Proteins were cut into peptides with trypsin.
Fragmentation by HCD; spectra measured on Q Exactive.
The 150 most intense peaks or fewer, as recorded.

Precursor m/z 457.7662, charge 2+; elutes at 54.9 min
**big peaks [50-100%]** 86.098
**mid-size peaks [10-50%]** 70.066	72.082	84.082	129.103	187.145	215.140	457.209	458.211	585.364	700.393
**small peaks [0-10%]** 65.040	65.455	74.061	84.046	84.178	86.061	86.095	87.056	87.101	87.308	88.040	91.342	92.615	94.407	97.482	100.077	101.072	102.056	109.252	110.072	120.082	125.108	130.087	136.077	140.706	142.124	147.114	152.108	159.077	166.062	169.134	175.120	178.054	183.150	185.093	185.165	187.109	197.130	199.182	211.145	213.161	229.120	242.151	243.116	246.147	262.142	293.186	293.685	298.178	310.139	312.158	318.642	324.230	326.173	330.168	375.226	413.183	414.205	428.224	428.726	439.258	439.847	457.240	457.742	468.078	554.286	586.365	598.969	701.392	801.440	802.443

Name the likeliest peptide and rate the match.
#1 LTDPIIDK (firm, 99%)

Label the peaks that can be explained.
[(70.066, "P immonium"), (74.061, "T immonium"), (84.082, "K-NH3 immonium"), (86.095, "L/I immonium"), (86.098, "a1+"), (87.101, "a1+ 13C"), (88.040, "D immonium"), (129.103, "y1-H2O+"), (130.087, "y1-NH3+"), (147.114, "y1+"), (183.150, "PI-CO internal"), (187.145, "a2+"), (197.130, "b2-H2O+"), (211.145, "PI internal"), (215.140, "b2+"), (229.120, "ID internal"), (262.142, "y2+"), (293.186, "y5++"), (293.685, "y5++ 13C"), (312.158, "b3-H2O+"), (324.230, "PII internal"), (326.173, "DPI internal"), (330.168, "b3+"), (375.226, "y3+"), (439.258, "DPII internal"), (585.364, "y5+"), (586.365, "y5+ 13C"), (700.393, "y6+"), (701.392, "y6+ 13C"), (801.440, "y7+"), (802.443, "y7+ 13C")]

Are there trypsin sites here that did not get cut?
Missed cleavages: none.